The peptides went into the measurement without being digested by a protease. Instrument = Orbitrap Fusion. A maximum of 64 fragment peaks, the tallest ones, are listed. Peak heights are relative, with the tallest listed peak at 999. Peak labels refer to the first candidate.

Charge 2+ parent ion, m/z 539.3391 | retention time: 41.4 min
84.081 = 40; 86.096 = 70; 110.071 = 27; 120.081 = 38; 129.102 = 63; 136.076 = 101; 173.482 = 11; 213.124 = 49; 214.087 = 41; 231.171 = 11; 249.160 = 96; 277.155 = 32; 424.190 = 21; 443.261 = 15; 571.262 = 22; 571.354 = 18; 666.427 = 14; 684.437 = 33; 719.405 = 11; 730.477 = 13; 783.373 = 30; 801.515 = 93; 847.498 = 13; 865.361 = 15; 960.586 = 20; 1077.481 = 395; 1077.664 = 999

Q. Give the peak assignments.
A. [(231.17, "y2"), (730.48, "y7"), (801.52, "y8"), (277.16, "b2"), (719.41, "b7"), (847.50, "b8"), (960.59, "b9"), (249.16, "a2"), (1077.66, "parent"), (84.08, "K-NH3 immonium"), (86.10, "L/I immonium"), (136.08, "Y immonium")]

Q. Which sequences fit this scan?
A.
1. YIASKGVKLV, probability 99%